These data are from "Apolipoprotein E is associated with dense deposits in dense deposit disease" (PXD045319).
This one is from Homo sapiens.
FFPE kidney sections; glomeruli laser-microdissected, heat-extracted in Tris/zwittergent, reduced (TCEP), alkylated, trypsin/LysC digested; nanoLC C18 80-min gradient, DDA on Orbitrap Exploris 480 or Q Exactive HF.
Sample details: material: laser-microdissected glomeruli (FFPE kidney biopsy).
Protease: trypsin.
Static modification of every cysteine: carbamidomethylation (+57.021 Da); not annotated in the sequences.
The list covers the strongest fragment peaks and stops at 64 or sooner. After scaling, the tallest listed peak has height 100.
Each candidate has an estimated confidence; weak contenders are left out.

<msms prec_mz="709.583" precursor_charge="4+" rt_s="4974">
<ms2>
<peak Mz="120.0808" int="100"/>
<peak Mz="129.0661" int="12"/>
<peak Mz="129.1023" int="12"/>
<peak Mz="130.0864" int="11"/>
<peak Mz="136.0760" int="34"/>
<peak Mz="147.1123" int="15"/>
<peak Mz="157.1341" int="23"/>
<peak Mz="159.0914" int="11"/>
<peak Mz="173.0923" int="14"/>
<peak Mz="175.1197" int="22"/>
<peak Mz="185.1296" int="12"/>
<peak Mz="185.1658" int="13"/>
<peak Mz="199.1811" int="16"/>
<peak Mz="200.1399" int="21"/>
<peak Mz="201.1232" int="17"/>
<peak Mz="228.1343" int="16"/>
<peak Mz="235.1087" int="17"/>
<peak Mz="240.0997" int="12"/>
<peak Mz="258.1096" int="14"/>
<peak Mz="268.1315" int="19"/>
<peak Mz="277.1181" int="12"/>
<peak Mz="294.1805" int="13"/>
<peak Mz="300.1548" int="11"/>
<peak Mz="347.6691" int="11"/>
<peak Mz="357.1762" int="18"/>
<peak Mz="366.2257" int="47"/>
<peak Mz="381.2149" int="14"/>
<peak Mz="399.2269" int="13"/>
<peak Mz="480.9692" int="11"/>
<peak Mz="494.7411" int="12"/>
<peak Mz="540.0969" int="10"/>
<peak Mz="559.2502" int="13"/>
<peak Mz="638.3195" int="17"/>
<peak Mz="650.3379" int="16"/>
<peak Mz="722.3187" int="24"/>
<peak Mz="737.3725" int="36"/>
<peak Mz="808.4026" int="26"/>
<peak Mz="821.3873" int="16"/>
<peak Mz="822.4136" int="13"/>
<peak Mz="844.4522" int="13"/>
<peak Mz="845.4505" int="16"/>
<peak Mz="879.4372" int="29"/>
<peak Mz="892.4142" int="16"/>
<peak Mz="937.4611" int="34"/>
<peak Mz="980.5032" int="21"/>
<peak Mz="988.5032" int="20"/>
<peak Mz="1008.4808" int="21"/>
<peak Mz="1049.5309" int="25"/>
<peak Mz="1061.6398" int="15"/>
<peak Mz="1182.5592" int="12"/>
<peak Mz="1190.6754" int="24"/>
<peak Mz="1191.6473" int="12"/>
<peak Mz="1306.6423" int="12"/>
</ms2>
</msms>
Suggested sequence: EK[+27.9949]LCYVALDFEQEMATAASSSSLEK (55%); or [+27.9949]-EKLCYVALDFEQEMATAASSSSLEK (35%)
Neutral mass: 2834.303 Da
What each peak is (top candidate):
mz,ion
120.08,Imm-F
129.10,y1-H2O
130.09,y1-NH3
136.08,Imm-Y
147.11,y1
157.13,internal AL-CO
173.09,internal AT
185.13,internal AL
201.12,internal SL
240.10,internal EQ-H2O
258.11,internal EQ
268.13,b2-H2O
277.12,internal FE
300.15,internal ALD
381.21,b3-H2O
399.23,b3
494.74,b8-NH3 2+
559.25,b4
650.34,y6
722.32,b5
737.37,y7
808.40,y8
821.39,b6
879.44,y9
892.41,b7
980.50,y10
1182.56,y12